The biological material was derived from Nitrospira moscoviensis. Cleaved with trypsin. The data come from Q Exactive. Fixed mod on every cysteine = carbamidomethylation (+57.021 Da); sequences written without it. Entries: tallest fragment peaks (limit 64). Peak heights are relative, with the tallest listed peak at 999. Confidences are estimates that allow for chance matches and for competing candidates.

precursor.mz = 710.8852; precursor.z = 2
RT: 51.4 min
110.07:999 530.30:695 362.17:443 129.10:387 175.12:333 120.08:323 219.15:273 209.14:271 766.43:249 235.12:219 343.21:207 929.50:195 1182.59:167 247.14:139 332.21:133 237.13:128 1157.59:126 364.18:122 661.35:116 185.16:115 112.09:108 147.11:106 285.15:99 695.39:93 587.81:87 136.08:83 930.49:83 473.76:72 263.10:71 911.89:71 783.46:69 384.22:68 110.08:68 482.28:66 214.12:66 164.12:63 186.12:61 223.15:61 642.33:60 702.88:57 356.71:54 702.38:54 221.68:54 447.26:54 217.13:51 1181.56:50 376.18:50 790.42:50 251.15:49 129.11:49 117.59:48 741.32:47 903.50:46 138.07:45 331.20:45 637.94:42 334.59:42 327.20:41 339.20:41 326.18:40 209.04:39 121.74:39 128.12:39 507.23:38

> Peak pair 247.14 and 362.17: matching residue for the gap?
The residue mass of aspartate (D) is 115.03, which matches the gap of 115.03.

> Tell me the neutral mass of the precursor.
The calculation (m/z − 1.00728) × 2 returns 1419.756 Da.

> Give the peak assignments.
175.12 -> y1, 343.21 -> y3, 356.71 -> y6^2, 783.46 -> y7, 473.76 -> y8^2, 530.30 -> y9^2, 587.81 -> y10^2, 661.35 -> y11^2, 247.14 -> b2, 362.17 -> b3, 326.18 -> y3-NH3, 482.28 -> y4-NH3, 695.39 -> y6-NH3, 766.43 -> y7-NH3, 929.50 -> y8-NH3, 1157.59 -> b10-H2O, 219.15 -> a2, 702.38 -> precursor-NH3^2, 186.12 -> int NV-CO, 214.12 -> int NV, 263.10 -> int FD, 285.15 -> int ANV, 376.18 -> int FDL, 112.09 -> imm(R-NH3), 120.08 -> imm(F), 136.08 -> imm(Y), 702.88 -> precursor-NH3^2+i

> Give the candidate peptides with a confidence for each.
VFDLYANVRPAR (confident)

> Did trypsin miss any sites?
Zero missed sites.